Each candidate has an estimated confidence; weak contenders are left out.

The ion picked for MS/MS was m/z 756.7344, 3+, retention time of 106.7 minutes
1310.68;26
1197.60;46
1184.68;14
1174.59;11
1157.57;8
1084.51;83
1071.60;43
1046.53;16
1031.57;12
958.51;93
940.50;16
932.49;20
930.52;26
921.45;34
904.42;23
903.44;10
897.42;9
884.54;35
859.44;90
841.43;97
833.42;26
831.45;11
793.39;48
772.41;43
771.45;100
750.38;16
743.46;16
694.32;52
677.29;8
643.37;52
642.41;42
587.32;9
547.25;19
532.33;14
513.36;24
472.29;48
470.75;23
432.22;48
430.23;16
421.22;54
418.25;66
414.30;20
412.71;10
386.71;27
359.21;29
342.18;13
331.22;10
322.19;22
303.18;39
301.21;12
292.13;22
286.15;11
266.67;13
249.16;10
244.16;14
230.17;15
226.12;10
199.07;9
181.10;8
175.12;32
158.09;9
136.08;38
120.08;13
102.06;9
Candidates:
* [TMT6plex]-TSPQESVILYQVFDEQR | confident
Calculated mass: 2267.1637 Da
Mass error: +7.8 ppm
Explained intensity: 63%
Taxon: Desulfitobacterium hafniense
Neutral mass: 2267.181 Da
Peak labels:
841.43,b6-H2O
958.51,b7
859.44,b6
1084.51,y8
418.25,b2
643.37,b4
694.32,y5
793.39,y6
432.22,y3
1197.60,y9
772.41,b5
1071.60,b8
303.18,y2
136.08,imm Y
921.45,y7
175.12,y1
1310.68,y10
930.52,a7
904.42,y7-NH3
292.13,int. YQ
547.25,y4
940.50,b7-H2O
230.17,cleaved tag
1184.68,b9
120.08,imm F
831.45,a6
286.15,y2-NH3
226.12,int. PQ
331.22,b1
903.44,y7-H2O
102.06,imm E
158.09,y1-NH3
677.29,y5-NH3

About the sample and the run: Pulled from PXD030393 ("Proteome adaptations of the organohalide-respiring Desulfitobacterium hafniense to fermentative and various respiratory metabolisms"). Organism(s): Desulfitobacterium hafniense DCB-2. Sample conditions: strain: DCB-2; material: cells; extract: OFF-Gel peptide fraction; fraction: 01. Protein digestion was performed with trypsin. Note that the data were acquired on Orbitrap Fusion Lumos with HCD fragmentation.